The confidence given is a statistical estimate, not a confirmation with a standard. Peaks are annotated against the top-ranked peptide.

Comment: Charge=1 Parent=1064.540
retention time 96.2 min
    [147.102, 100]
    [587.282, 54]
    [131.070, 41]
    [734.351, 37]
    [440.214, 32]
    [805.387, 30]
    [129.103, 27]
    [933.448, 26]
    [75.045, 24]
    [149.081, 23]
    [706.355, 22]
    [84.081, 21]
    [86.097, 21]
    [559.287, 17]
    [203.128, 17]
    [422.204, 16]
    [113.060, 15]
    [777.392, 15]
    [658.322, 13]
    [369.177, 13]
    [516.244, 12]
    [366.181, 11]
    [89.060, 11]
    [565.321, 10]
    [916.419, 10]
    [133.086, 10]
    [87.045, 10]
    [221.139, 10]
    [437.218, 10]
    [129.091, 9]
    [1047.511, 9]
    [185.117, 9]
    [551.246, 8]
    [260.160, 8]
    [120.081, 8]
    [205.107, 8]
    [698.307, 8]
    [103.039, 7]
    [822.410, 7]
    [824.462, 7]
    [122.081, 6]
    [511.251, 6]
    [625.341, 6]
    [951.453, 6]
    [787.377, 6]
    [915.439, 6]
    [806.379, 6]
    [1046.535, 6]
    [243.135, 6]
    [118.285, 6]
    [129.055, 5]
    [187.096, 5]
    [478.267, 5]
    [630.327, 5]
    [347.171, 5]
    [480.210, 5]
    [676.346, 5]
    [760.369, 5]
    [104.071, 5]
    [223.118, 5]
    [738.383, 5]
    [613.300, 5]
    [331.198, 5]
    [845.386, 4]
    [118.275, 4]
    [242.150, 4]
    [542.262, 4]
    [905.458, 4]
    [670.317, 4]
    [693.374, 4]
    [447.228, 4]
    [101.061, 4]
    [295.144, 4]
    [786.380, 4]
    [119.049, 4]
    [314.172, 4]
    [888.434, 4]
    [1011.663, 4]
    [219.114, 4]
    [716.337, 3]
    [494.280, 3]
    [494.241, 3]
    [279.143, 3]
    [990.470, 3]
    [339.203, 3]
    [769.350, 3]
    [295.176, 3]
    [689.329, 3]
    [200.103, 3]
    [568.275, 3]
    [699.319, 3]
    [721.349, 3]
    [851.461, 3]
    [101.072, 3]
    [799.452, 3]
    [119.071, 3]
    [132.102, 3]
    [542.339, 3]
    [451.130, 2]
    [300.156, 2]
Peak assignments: 132.102 = y1 | 260.160 = y2 | 331.198 = y3 | 478.267 = y4 | 625.341 = y5 | 824.462 = y7 | 369.177 = b3 | 440.214 = b4 | 587.282 = b5 | 734.351 = b6 | 805.387 = b7 | 933.448 = b8 | 242.150 = y2-H2O | 422.204 = b4-H2O | 716.337 = b6-H2O | 787.377 = b7-H2O | 915.439 = b8-H2O | 916.419 = b8-NH3 | 559.287 = a5 | 706.355 = a6 | 777.392 = a7 | 905.458 = a8 | 1046.535 = precursor-H2O | 1047.511 = precursor-NH3 | 347.171 = internal FAQ | 366.181 = internal AFF | 437.218 = internal AFFA | 494.241 = internal FFAQ | 494.280 = internal KAFF | 84.081 = immonium K-NH3 | 86.097 = immonium L/I | 101.072 = immonium Q | 120.081 = immonium F
Ranking:
  (pyro)-QEKAFFAQL [99%]
Molecular formula: C51H73N11O14; Bond coverage: 7 of 8; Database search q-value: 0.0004; Source protein: Nuclear factor erythroid 2-related factor 2 (NFE2L2, Q16236); Organism: Homo sapiens; Measured neutral mass: 1063.533 Da; Stretches of unproven order: Q1-E2

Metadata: The analysed material came from Homo sapiens. Sample conditions: strain: HMy2.C1R transfected with HLA-B*40:02; material: B lymphoblastoid cells; extract: HLA class I-bound peptides (W6/32 immunoaffinity, acid elution). Digestion protocol: none (no protease). Acquisition details: instrument Q Exactive, fragmentation HCD.